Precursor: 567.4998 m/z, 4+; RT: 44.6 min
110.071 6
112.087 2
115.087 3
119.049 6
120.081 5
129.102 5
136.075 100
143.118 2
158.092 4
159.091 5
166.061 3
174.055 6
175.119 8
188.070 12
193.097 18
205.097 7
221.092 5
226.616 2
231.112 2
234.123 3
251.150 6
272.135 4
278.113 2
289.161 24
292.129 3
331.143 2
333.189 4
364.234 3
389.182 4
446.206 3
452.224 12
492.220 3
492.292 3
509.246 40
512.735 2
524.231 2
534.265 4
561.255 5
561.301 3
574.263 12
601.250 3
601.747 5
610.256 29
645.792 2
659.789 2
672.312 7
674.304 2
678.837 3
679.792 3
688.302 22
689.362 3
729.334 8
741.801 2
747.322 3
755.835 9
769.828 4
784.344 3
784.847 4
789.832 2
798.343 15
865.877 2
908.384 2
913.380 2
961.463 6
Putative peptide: IHLQPQYEGDVGYGYGYGGR and a calcium ion in place of two protons (+37.947 Da), position not fixed by the fragments [90%]
Protein match: Oleosin S2-2 (S2, C3S7F1)
Protein positions: 17-36
Species: Brassica napus
Precursor neutral mass: 2265.970 Da
Matched peaks:
ion	m/z
immonium H	110.071
immonium R-NH3	112.087
immonium Y	136.075
y1-NH3+	158.092
y1+	175.119
internal-GY-CO	193.097
internal-GY	221.092
y4++	226.616
b2+	251.150
y3-NH3+	272.135
internal-GYG	278.113
y3+	289.161
internal-QY	292.129
b3+	364.234
internal-PQY	389.182
y4+	452.224
y5-NH3+	492.220
b4+	492.292
y5+	509.246
b8++	524.231
b10-H2O++	601.250
b10-NH3++	601.747
b10++	610.256
b11++	659.789
y6+	672.312
b12-NH3++	679.792
b12++	688.302
y7+	729.334
b13++	769.828
b14-NH3++	789.832
b14++	798.343
b16++	908.384

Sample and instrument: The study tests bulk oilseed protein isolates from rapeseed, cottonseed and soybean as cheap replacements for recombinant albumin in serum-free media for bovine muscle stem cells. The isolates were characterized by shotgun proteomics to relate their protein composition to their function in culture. Experimental condition: organism: Brassica napus; material: rapeseed protein isolate; extract: alkaline extraction, acid precipitation, soluble at pH 7.2, ultrafiltration 3 kDa. Enzyme used for proteolysis: trypsin. Fragmentation: HCD; instrument: Orbitrap Exploris 480.